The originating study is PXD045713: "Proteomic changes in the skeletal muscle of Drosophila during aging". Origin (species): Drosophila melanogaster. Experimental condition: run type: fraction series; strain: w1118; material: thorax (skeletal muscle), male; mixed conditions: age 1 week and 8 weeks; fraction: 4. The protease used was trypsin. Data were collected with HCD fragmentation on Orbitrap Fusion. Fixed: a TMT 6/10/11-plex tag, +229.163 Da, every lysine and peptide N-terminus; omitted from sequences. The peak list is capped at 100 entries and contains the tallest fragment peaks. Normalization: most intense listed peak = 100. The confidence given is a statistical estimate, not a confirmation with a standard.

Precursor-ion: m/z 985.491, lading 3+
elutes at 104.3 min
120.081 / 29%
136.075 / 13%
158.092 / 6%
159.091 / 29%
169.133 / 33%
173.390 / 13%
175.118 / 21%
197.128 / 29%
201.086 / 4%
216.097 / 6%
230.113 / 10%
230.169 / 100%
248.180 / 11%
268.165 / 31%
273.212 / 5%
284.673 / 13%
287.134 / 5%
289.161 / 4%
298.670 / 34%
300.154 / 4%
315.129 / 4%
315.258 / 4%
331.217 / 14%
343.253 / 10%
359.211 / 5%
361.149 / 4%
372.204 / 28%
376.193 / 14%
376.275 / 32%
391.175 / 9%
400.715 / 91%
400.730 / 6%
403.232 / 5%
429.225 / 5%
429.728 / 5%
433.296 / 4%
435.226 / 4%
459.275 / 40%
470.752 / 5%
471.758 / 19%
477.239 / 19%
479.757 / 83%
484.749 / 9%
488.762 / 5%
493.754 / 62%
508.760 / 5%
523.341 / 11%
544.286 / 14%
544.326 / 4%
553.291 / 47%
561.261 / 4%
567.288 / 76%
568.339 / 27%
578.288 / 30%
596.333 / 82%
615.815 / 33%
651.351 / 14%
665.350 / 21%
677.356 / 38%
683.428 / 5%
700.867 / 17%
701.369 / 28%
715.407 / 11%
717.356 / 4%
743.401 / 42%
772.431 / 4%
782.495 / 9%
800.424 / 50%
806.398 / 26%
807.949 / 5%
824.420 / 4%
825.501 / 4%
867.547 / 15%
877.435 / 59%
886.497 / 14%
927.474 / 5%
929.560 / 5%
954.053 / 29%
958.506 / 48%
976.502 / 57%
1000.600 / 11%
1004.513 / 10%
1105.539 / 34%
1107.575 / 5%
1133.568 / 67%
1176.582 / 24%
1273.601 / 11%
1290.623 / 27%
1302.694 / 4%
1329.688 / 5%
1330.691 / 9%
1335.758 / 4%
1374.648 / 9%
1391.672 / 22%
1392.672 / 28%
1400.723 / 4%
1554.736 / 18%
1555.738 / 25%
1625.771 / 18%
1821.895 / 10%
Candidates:
- TQHFGWFPVAYTNAEVAEVTTSGGR - very strong, 99%
PTMs: only the fixed ones
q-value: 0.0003
Source protein: Insulin receptor substrate 53 kDa, isoform A (IRSp53, Q8IQE6)
Position in protein: 406-430
Species: Drosophila melanogaster
Ions assigned: {"120.081": "imm(F)", "136.075": "imm(Y)", "158.092": "y1-17", "159.091": "imm(W)", "169.133": "PV-28 internal", "175.118": "y1", "197.128": "PV internal", "201.086": "AE internal", "216.097": "TN internal", "230.169": "whole tag", "268.165": "PVA internal", "287.134": "TNA internal", "289.161": "y3", "298.670": "b3^2", "300.154": "AEV internal", "315.129": "NAE internal", "331.217": "b1", "372.204": "b4^2", "376.193": "y4", "391.175": "FGW internal", "400.715": "b5^2", "435.226": "VAYT internal", "459.275": "b2", "477.239": "y5", "484.749": "b6-18^2", "493.754": "b6^2", "561.261": "y6-17", "567.288": "b7^2", "568.339": "a3", "578.288": "y6", "596.333": "b3", "615.815": "b8^2", "665.350": "b9^2", "677.356": "y7", "700.867": "b10^2", "701.369": "b10^2 13C", "715.407": "a4", "743.401": "b4", "772.431": "a5", "800.424": "b5", "806.398": "y8", "877.435": "y9", "976.502": "y10", "1105.539": "y11", "1133.568": "b7", "1176.582": "y12", "1273.601": "y13-17", "1290.623": "y13", "1329.688": "b9", "1374.648": "y14-17", "1391.672": "y14", "1392.672": "y14 13C", "1400.723": "b10", "1554.736": "y15", "1555.738": "y15 13C", "1625.771": "y16", "1821.895": "y18"}